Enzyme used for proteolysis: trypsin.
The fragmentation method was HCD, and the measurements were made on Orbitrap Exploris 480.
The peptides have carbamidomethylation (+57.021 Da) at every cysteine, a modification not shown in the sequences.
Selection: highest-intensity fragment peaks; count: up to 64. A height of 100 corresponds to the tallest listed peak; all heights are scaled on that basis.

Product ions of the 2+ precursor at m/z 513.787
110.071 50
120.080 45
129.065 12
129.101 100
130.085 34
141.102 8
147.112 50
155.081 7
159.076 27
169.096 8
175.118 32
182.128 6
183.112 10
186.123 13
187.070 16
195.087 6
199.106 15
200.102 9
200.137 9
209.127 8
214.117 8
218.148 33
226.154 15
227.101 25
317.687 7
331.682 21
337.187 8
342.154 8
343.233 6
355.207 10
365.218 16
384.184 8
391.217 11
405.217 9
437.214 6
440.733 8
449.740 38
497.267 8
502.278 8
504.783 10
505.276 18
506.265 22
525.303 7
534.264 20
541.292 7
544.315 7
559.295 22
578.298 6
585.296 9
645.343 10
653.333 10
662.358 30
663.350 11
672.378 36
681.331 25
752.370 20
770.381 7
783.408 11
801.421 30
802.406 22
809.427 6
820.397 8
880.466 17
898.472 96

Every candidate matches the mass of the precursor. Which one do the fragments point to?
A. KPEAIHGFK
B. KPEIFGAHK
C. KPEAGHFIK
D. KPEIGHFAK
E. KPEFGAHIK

D, KPEIGHFAK.

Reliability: 99%
Assignments:
ion	m/z
y1	147.11
y2	218.15
y3	365.22
y4	502.28
y5	559.30
y6	672.38
y7	801.42
y8	898.47
y8^2	449.74
b2	226.15
b5	525.30
b6	662.36
b6^2	331.68
b7	809.43
b7^2	405.22
b8	880.47
b8^2	440.73
y1-H2O	129.10
y1-NH3	130.09
y2-H2O	200.14
y7-H2O	783.41
b2-NH3	209.13
b3-H2O	337.19
precursor-H2O^2	504.78
precursor-NH3^2	505.28
internal GH	195.09
internal PE-CO	199.11
internal PE	227.10
internal GHF	342.15
internal EIGH	437.21
internal PEIGH	534.26
internal PEIGHF	681.33
immonium H	110.07
immonium F	120.08